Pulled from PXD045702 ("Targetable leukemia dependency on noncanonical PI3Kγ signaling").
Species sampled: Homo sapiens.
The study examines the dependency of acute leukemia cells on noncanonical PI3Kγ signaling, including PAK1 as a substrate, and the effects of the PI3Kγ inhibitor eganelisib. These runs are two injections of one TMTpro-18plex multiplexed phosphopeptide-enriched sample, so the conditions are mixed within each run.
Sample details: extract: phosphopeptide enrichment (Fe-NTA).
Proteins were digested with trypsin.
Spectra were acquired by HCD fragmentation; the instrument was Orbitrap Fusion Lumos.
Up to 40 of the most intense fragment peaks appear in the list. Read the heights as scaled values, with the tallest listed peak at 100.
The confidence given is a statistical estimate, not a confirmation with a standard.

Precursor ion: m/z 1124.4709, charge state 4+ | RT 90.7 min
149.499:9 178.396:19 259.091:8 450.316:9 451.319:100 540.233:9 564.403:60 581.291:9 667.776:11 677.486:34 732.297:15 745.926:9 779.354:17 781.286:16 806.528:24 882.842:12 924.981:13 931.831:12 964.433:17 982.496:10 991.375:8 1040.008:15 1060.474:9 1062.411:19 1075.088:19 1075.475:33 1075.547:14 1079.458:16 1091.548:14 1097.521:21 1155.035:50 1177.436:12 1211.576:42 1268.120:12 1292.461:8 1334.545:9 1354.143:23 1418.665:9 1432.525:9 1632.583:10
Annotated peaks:
m/z 451.319: y1
m/z 564.403: y2
m/z 677.486: y3
m/z 806.528: y4
m/z 745.926: y10++
m/z 924.981: y13++
m/z 982.496: y14++
m/z 1040.008: y15++
m/z 1097.521: y16++
m/z 1155.035: y17++
m/z 1211.576: y18++
m/z 1268.120: y19++
m/z 1354.143: y21++
m/z 1418.665: y22++
m/z 581.291: b2
m/z 991.375: b6
m/z 1062.411: b7
m/z 1177.436: b8
m/z 1292.461: b9
m/z 779.354: b4-H3PO4
m/z 964.433: b7-H3PO4
m/z 1079.458: b8-H3PO4
m/z 1432.525: b11-H3PO4
m/z 259.091: EE internal
Best match: [+304.2071]-M[+15.9949]ES[+79.9663]EGGADDS[+79.9663]AEEGDLLDDDDNEDRGDDQLELIK[+304.2071]
Confidence: secure, 99%
Other possibilities: -
Monoisotopic mass: 4493.8599 Da
Mass error: -1.2 ppm
Explained intensity: 71%
Protein's organism: Homo sapiens
Order not fixed by the main ion series: M1-E2, S3-G6, S10-E12, G14-D15, N22-D24, R25-L30